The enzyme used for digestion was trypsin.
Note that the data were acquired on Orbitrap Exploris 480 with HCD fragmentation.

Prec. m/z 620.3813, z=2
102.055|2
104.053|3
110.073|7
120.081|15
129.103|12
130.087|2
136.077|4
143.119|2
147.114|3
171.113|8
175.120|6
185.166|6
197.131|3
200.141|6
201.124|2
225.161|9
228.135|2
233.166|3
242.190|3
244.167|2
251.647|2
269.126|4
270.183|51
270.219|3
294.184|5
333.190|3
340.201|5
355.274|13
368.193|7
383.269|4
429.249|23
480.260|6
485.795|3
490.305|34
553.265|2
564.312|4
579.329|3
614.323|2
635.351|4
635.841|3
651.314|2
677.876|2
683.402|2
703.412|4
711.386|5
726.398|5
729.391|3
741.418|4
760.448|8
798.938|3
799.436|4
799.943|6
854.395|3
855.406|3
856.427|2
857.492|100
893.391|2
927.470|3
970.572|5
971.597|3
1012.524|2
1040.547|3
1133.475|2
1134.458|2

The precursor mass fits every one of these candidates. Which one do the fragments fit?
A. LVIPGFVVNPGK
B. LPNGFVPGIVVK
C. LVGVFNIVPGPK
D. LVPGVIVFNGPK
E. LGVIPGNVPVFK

Answer: E
Per candidate, the matched b and y ions number 2 for A, 1 for B, 5 for C, 2 for D and 12 for E.

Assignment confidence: firm
Assigned peaks: y1 (147.114), y2 (294.184), y4 (490.305), y6 (703.412), y7 (760.448), y8 (857.492), y8++ (429.249), y9 (970.572), y9++ (485.795), b2 (171.113), b3 (270.183), b4 (383.269), y1-H2O (129.103), y1-NH3 (130.087), a2 (143.119), a3 (242.190), a4 (355.274), int(VP) (197.131), int(PGN) (269.126), int(PGNV) (368.193), imm. F (120.081)